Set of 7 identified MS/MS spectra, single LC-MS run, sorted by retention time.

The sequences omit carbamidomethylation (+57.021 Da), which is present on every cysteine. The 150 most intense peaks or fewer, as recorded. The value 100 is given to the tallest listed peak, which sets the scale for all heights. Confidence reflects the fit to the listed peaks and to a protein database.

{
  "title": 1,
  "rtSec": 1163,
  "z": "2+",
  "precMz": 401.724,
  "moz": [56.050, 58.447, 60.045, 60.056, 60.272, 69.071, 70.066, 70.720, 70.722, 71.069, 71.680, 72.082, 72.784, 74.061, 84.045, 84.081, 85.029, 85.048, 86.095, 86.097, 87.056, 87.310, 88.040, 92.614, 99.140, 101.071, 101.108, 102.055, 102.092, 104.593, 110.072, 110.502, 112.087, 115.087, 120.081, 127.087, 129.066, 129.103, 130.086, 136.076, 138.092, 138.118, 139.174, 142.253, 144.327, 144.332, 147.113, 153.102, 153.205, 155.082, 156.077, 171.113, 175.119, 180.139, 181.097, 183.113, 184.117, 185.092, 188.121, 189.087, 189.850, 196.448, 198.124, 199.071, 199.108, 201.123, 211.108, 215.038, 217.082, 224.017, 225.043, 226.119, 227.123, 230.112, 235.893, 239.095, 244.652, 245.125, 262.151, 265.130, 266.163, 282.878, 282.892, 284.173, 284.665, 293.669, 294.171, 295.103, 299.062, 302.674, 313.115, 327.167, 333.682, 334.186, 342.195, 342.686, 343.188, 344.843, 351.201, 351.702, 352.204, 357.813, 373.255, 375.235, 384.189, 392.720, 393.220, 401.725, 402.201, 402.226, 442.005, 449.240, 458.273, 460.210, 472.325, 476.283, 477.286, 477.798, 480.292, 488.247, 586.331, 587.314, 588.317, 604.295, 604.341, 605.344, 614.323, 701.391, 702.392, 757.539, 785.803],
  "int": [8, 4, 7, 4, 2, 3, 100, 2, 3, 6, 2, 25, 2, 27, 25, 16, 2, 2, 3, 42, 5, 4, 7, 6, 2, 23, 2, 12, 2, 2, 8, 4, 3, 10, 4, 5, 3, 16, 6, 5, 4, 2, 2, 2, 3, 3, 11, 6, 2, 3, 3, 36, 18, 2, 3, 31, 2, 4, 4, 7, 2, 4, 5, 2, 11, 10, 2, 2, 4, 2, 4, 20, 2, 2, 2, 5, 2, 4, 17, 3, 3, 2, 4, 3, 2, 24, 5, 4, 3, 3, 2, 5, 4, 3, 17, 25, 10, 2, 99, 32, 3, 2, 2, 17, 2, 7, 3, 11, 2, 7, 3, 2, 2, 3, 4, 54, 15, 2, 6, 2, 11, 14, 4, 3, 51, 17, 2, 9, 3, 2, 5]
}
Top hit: TPQTLSR (confidence 0.99)
Chemical formula: C33H59N11O12 | Taxon: Sparus aurata | Measured neutral mass: 801.433 Da
Ion assignments: 60.05 is S immonium, 70.07 is P immonium, 71.07 is P immonium isotope, 74.06 is a1, 84.05 is Q-NH3 immonium, 85.05 is Q-NH3 immonium isotope, 86.10 is L/I immonium, 101.07 is Q immonium, 112.09 is R-NH3 immonium, 171.11 is a2, 175.12 is y1, 181.10 is b2-H2O, 183.11 is int. LS-H2O, 184.12 is int. LS-H2O isotope, 198.12 is int. PQ-CO, 199.11 is b2, 201.12 is int. LS, 226.12 is int. PQ, 227.12 is int. PQ isotope, 230.11 is int. QT, 245.13 is y2-NH3, 262.15 is y2, 293.67 is y5-H2O(2+), 294.17 is y5-H2O(2+) isotope, 302.67 is y5(2+), 327.17 is b3, 342.20 is y6-H2O(2+), 342.69 is y6-NH3(2+), 343.19 is y6-NH3(2+) isotope, 351.20 is y6(2+), 351.70 is y6(2+) isotope, 352.20 is y6(2+) 2nd isotope, 375.24 is y3, 392.72 is precursor-H2O(2+), 393.22 is precursor-H2O(2+) isotope, 401.73 is precursor(2+), 402.23 is precursor(2+) isotope, 458.27 is y4-H2O, 476.28 is y4, 477.29 is y4 isotope, 586.33 is y5-H2O, 587.31 is y5-NH3, 588.32 is y5-NH3 isotope, 604.34 is y5, 605.34 is y5 isotope, 701.39 is y6, 702.39 is y6 isotope

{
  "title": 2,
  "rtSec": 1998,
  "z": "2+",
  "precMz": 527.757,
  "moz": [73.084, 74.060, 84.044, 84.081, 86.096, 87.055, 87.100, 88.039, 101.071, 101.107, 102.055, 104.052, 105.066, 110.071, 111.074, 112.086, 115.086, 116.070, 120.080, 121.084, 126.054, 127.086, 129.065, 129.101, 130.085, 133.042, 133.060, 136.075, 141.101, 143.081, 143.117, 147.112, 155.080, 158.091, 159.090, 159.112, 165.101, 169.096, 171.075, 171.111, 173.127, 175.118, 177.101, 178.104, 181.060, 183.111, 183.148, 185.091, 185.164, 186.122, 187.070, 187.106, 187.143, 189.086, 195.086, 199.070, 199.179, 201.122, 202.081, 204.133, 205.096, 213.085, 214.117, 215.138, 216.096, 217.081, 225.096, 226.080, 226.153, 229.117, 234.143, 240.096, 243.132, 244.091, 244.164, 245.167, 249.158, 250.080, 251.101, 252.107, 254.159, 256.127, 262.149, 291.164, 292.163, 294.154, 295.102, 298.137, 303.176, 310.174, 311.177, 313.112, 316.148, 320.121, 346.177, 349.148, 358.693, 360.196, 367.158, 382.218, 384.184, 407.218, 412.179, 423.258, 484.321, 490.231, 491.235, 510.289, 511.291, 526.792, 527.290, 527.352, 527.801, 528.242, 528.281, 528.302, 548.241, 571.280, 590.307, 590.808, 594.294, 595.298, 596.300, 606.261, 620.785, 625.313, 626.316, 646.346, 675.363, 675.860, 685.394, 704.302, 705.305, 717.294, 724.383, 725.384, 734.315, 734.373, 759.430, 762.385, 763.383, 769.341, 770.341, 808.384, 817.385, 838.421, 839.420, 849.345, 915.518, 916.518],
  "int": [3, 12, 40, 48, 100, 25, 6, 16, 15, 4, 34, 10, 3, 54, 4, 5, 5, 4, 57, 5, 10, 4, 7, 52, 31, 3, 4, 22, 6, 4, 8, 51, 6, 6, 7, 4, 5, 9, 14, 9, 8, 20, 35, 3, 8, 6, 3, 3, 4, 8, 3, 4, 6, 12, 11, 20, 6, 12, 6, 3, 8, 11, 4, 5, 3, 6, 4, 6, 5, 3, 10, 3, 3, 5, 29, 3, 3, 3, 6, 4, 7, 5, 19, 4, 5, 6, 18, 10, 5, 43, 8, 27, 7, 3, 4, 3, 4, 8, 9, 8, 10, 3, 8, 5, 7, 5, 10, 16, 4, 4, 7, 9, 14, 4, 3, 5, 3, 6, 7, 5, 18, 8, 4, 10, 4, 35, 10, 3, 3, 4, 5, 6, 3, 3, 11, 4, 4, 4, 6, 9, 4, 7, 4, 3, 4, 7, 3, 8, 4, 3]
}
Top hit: ESNVDSIYK (confidence 0.99)
Chemical formula: C45H71N11O18 | Taxon: Sparus aurata | Measured neutral mass: 1053.499 Da
Ion assignments: 84.04 is E-H2O immonium, 84.08 is K-NH3 immonium, 86.10 is L/I immonium, 87.06 is N immonium, 87.10 is L/I immonium isotope, 88.04 is D immonium, 101.11 is K immonium, 102.06 is a1, 129.10 is y1-H2O, 130.09 is y1-NH3, 136.08 is Y immonium, 147.11 is y1, 189.09 is a2, 199.07 is b2-H2O, 217.08 is b2, 292.16 is y2-H2O, 298.14 is int. DSI-H2O, 310.17 is y2, 311.18 is y2 isotope, 313.11 is b3-H2O, 316.15 is int. DSI, 412.18 is b4-H2O, 423.26 is y3, 510.29 is y4, 511.29 is y4 isotope, 625.31 is y5, 626.32 is y5 isotope, 724.38 is y6, 725.38 is y6 isotope, 838.42 is y7, 839.42 is y7 isotope

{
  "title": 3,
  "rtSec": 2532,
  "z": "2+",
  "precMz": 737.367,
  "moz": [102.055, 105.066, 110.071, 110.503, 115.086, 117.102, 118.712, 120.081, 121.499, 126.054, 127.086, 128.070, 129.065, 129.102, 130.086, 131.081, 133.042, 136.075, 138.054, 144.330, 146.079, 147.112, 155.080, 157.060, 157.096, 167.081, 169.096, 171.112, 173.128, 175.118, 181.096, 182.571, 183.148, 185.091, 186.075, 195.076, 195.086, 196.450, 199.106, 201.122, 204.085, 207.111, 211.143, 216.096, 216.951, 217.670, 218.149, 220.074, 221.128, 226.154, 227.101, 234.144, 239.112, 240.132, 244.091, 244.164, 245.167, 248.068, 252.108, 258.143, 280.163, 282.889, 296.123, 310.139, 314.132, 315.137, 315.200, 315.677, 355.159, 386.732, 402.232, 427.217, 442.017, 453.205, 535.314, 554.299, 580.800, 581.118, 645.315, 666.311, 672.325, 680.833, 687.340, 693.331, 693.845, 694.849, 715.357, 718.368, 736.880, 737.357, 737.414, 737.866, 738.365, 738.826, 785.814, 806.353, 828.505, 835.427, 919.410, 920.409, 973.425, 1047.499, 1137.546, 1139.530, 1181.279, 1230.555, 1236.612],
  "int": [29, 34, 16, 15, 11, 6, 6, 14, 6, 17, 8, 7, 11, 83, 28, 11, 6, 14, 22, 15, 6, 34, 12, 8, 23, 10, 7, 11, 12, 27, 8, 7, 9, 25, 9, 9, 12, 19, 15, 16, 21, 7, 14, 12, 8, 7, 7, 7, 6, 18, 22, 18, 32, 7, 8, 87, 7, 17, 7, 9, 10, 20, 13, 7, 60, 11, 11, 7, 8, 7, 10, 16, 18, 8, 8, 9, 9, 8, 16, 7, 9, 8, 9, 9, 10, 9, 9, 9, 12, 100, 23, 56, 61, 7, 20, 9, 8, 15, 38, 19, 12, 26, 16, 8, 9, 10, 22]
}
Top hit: SPELKGDMDVSAPK (confidence 0.99)
Chemical formula: C62H104N16O23S | Taxon: Sparus aurata | Measured neutral mass: 1472.719 Da
Ion assignments: 102.06 is E immonium, 129.10 is y1-H2O, 130.09 is y1-NH3, 147.11 is y1, 157.10 is a2, 167.08 is b2-H2O, 185.09 is b2, 226.15 is y2-H2O, 240.13 is int. VSA-H2O, 244.16 is y2, 245.17 is y2 isotope, 258.14 is int. VSA, 296.12 is b3-H2O, 314.13 is b3, 315.14 is b3 isotope, 315.20 is y3, 402.23 is y4, 427.22 is b4, 580.80 is y11(2+), 645.32 is y12(2+), 693.85 is y13(2+), 737.36 is precursor(2+), 737.87 is precursor(2+) isotope, 738.37 is precursor(2+) 2nd isotope, 919.41 is y9, 920.41 is y9 isotope, 973.43 is b9, 1047.50 is y10, 1230.56 is b12

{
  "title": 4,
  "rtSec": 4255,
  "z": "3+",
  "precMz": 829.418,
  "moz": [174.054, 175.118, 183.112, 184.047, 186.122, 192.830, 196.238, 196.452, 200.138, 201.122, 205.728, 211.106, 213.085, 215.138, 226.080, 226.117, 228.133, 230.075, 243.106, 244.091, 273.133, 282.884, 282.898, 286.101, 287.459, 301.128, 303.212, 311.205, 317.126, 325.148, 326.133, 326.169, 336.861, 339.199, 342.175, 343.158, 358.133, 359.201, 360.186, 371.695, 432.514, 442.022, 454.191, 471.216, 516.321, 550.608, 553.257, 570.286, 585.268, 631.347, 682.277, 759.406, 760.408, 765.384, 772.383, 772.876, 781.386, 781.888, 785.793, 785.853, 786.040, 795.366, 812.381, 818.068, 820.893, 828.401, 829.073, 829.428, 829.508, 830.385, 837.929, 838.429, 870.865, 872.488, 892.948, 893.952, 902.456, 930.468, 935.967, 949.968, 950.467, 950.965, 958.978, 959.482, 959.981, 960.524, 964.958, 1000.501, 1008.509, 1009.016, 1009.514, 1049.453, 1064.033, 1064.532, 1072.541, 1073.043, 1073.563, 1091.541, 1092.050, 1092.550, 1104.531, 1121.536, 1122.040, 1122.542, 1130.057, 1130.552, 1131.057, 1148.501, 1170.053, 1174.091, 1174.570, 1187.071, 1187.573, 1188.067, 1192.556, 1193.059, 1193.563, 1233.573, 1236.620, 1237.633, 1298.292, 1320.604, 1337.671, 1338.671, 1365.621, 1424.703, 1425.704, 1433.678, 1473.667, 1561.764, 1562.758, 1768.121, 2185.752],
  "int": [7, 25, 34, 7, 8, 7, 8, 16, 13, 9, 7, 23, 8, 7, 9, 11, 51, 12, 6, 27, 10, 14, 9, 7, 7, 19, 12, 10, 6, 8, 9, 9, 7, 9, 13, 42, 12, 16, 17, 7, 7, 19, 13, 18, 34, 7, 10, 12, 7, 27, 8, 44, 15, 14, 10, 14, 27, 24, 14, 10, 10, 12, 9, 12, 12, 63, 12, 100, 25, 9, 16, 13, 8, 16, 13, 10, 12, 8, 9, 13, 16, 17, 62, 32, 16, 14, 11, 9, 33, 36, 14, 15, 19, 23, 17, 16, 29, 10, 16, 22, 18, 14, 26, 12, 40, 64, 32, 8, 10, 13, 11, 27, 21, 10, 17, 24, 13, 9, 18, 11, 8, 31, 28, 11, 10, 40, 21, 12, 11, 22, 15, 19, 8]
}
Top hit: LNDQVNQLHSTYNSLQDNVRK (confidence 0.99)
Chemical formula: C104H168N34O37 | Taxon: Sparus aurata | Measured neutral mass: 2485.232 Da
Ion assignments: 183.11 is int. SL-H2O, 200.14 is a2, 201.12 is int. SL, 211.11 is b2-NH3, 228.13 is b2, 230.08 is int. ND, 243.11 is int. NQ, 244.09 is int. DQ, 303.21 is y2, 325.15 is b3-H2O, 326.13 is b3-NH3, 342.18 is int. QVN, 343.16 is b3, 358.13 is int. NDQ, 371.70 is y6-NH3(2+), 454.19 is b4-NH3, 471.22 is b4, 516.32 is y4, 553.26 is b5-NH3, 570.29 is b5, 631.35 is y5, 759.41 is y6, 760.41 is y6 isotope, 772.38 is y13-H2O(2+), 772.88 is y13-NH3(2+), 781.39 is y13(2+), 781.89 is y13(2+) isotope, 812.38 is b7, 837.93 is y14(2+), 838.43 is y14(2+) isotope, 872.49 is y7, 892.95 is y15-H2O(2+), 949.97 is y16-H2O(2+), 950.47 is y16-H2O(2+) isotope, 950.97 is y16-H2O(2+) 2nd isotope, 958.98 is y16(2+), 959.48 is y16(2+) isotope, 959.98 is y16(2+) 2nd isotope, 1008.51 is y17(2+), 1009.02 is y17(2+) isotope, 1009.51 is y17(2+) 2nd isotope, 1064.03 is y18-NH3(2+), 1064.53 is y18-NH3(2+) isotope, 1072.54 is y18(2+), 1073.04 is y18(2+) isotope, 1073.56 is y9, 1121.54 is y19-NH3(2+), 1122.04 is y19-NH3(2+) isotope, 1122.54 is y19-NH3(2+) 2nd isotope, 1130.06 is y19(2+), 1130.55 is y19(2+) isotope, 1131.06 is y19(2+) 2nd isotope, 1187.07 is y20(2+), 1187.57 is y20(2+) isotope, 1188.07 is y20(2+) 2nd isotope, 1233.57 is b11-NH3, 1236.62 is y10, 1237.63 is y10 isotope, 1337.67 is y11, 1338.67 is y11 isotope, 1424.70 is y12, 1425.70 is y12 isotope, 1561.76 is y13, 1562.76 is y13 isotope

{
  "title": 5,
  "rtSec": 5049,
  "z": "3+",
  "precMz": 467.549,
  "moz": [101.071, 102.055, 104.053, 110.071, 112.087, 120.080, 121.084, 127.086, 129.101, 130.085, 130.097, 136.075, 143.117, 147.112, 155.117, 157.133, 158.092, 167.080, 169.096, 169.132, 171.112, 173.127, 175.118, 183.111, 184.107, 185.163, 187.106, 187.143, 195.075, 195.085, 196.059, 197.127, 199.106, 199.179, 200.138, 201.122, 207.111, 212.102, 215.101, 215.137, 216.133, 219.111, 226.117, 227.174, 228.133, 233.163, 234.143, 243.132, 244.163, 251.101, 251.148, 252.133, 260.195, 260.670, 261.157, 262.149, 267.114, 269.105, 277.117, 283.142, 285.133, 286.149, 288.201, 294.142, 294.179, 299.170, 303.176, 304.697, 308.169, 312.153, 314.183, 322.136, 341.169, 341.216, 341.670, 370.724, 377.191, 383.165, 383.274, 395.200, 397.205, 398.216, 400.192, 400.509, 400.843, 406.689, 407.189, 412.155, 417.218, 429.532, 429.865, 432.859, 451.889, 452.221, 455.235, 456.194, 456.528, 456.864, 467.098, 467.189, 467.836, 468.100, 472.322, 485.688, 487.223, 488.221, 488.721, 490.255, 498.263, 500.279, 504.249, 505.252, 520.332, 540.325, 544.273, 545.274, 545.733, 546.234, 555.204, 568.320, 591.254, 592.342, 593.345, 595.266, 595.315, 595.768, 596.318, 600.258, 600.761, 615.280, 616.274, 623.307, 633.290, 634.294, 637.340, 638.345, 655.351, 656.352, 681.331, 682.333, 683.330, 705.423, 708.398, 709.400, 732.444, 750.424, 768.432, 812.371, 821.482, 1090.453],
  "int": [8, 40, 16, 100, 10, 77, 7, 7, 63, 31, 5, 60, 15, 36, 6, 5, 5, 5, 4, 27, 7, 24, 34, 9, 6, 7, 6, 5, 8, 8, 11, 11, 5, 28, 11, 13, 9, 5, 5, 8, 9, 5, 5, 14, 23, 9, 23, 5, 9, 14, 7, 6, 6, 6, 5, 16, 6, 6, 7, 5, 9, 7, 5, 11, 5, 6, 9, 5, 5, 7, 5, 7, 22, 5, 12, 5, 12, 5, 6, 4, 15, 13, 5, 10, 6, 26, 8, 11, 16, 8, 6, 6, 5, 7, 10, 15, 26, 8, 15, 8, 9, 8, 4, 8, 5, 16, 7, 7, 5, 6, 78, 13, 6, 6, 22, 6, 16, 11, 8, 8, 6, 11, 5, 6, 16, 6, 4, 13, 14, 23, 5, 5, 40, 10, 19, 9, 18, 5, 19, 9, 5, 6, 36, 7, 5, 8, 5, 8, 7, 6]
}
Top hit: NPVDYMHFYSK (confidence 0.99)
Chemical formula: C65H89N15O18S | Taxon: Sparus aurata | Measured neutral mass: 1399.625 Da
Ion assignments: 104.05 is M immonium, 110.07 is H immonium, 120.08 is F immonium, 121.08 is F immonium isotope, 129.10 is y1-H2O, 130.09 is y1-NH3, 136.08 is Y immonium, 147.11 is y1, 184.11 is a2, 195.08 is b2-NH3, 199.11 is y3(2+), 212.10 is b2, 216.13 is y2-H2O, 234.14 is y2, 294.14 is b3-NH3, 312.15 is int. PVD, 341.17 is y5(2+), 341.67 is y5(2+) isotope, 397.21 is y3, 406.69 is y6(2+), 407.19 is y6(2+) isotope, 429.53 is y10(3+), 429.87 is y10(3+) isotope, 488.22 is y7(2+), 488.72 is y7(2+) isotope, 544.27 is y4, 545.27 is y4 isotope, 545.73 is y8(2+), 546.23 is y8(2+) isotope, 595.27 is y9(2+), 595.77 is y9(2+) isotope, 681.33 is y5, 682.33 is y5 isotope, 683.33 is y5 2nd isotope, 812.37 is y6, 1090.45 is y8

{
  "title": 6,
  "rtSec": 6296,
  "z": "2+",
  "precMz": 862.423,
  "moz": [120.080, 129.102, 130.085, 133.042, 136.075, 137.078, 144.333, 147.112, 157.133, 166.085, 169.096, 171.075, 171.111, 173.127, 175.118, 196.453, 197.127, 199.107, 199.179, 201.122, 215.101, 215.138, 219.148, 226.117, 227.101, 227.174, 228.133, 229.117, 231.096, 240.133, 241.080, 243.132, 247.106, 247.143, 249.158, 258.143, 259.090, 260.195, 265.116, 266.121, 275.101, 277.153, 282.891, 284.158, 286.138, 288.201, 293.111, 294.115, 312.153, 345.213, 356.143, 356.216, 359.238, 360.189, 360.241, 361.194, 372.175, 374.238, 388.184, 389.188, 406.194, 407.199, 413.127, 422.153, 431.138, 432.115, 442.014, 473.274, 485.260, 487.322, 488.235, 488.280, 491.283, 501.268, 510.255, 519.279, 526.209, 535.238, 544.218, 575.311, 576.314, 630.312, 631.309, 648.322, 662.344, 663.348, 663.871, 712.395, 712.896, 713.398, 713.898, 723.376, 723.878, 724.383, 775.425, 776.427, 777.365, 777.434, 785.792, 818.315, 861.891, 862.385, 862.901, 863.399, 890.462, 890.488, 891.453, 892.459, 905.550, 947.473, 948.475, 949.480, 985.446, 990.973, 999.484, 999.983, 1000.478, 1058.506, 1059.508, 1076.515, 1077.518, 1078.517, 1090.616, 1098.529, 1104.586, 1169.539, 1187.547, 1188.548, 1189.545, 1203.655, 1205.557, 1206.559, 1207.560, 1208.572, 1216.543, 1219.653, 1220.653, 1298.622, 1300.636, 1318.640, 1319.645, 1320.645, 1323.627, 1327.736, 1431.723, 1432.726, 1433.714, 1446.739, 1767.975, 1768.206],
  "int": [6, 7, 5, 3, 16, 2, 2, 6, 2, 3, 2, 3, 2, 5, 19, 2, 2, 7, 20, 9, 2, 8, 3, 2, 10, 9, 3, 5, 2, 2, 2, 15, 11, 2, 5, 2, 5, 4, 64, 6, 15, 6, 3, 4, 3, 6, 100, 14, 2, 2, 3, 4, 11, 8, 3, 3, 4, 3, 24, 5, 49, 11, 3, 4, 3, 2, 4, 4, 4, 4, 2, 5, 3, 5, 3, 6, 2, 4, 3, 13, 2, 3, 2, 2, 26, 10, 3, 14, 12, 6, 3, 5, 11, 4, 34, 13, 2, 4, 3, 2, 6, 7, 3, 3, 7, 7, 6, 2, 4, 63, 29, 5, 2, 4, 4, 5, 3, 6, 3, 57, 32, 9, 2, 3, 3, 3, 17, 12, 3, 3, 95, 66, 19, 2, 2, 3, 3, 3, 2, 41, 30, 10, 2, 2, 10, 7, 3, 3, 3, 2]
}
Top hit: EYLIEEGDLSSEAIR (confidence 0.99)
Chemical formula: C74H118N18O29 | Measured neutral mass: 1722.831 Da
Ion assignments: 136.08 is Y immonium, 137.08 is Y immonium isotope, 173.13 is int. LS-CO, 175.12 is y1, 199.18 is int. LI-CO, 201.12 is int. LS, 215.14 is int. IE-CO, 227.17 is int. LI, 229.12 is int. DL, 231.10 is int. EE-CO, 241.08 is int. EE-H2O, 243.13 is int. IE, 249.16 is int. YL-CO, 259.09 is int. EE, 265.12 is a2, 266.12 is a2 isotope, 275.10 is b2-H2O, 277.15 is int. YL, 286.14 is int. GDL, 288.20 is y2, 293.11 is b2, 294.12 is b2 isotope, 356.22 is int. LIE, 359.24 is y3, 360.24 is y3 isotope, 372.18 is int. IEE, 388.18 is b3-H2O, 389.19 is b3-H2O isotope, 406.19 is b3, 407.20 is b3 isotope, 431.14 is int. EEGD, 485.26 is int. LIEE, 488.28 is y4, 491.28 is a4, 501.27 is b4-H2O, 519.28 is b4, 575.31 is y5, 576.31 is y5 isotope, 630.31 is b5-H2O, 648.32 is b5, 662.34 is y6, 663.35 is y6 isotope, 775.43 is y7, 776.43 is y7 isotope, 777.37 is b6, 777.43 is y7 2nd isotope, 947.47 is y9, 948.48 is y9 isotope, 949.48 is y9 2nd isotope, 1058.51 is y10-H2O, 1059.51 is y10-H2O isotope, 1076.52 is y10, 1077.52 is y10 isotope, 1078.52 is y10 2nd isotope, 1187.55 is y11-H2O, 1188.55 is y11-H2O isotope, 1189.55 is y11-H2O 2nd isotope, 1205.56 is y11, 1206.56 is y11 isotope, 1207.56 is y11 2nd isotope, 1208.57 is y11 3rd isotope, 1300.64 is y12-H2O, 1318.64 is y12, 1319.65 is y12 isotope, 1320.65 is y12 2nd isotope, 1431.72 is y13, 1432.73 is y13 isotope

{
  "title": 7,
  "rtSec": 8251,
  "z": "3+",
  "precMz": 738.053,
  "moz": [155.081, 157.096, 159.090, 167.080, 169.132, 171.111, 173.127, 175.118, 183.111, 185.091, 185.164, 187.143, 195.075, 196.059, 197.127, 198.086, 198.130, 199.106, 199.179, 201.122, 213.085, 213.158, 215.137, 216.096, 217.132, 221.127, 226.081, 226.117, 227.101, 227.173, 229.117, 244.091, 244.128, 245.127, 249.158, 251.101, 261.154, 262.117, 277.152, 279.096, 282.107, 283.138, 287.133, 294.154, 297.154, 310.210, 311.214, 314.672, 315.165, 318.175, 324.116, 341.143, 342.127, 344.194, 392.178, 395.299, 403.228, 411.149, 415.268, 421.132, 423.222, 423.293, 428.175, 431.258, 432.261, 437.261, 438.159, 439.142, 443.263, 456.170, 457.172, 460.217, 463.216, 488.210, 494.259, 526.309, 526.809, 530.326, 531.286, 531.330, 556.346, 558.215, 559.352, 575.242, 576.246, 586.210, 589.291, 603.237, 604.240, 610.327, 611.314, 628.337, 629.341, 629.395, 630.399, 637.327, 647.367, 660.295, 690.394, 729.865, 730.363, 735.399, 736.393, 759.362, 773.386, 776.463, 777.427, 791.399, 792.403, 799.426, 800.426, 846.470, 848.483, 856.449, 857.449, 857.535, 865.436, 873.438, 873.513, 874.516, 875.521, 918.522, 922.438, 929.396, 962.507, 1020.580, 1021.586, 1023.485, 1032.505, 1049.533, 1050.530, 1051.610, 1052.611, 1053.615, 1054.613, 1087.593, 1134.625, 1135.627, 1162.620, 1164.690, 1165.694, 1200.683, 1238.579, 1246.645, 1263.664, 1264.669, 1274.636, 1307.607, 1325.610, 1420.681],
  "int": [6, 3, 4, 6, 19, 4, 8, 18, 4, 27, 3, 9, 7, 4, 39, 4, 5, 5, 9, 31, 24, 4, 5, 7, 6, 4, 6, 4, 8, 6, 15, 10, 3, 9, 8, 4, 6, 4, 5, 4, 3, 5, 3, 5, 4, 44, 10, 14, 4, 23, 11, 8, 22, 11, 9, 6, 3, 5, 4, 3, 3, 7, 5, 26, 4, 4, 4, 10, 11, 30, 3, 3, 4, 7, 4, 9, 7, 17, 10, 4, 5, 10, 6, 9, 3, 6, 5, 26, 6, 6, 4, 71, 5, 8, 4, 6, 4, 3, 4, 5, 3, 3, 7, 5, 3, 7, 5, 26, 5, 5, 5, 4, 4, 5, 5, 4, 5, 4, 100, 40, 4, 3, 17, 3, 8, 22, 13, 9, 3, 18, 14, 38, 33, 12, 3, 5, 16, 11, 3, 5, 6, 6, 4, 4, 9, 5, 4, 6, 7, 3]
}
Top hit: EHVSALVENAISGQSMGTLIR (confidence 0.90)
Chemical formula: C93H158N28O32S | Taxon: Sparus aurata | Measured neutral mass: 2211.137 Da
Ion assignments: 175.12 is y1, 559.35 is y5, 637.33 is b6, 690.39 is y6, 729.87 is y14-H2O(2+), 730.36 is y14-H2O(2+) isotope, 736.39 is b7, 777.43 is y7, 865.44 is b8, 962.51 is y9, 1032.51 is b10-H2O, 1049.53 is y10, 1050.53 is y10 isotope, 1162.62 is y11
Likely also present: DLYANTVLSGGTTMYPGIADR [z=3] - 229.12 is b2, 392.18 is b3, 463.22 is b4, 531.29 is y5, 628.34 is y6, 791.40 is y7, 922.44 is y8, 1023.49 is y9, 1238.58 is y12, 1325.61 is y13

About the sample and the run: In terms of species, the sample is from Sparus aurata. Sample conditions: material: skin mucus; treatment: hypoxia. Proteins were digested with trypsin. Mass spectrometer used: Q Exactive.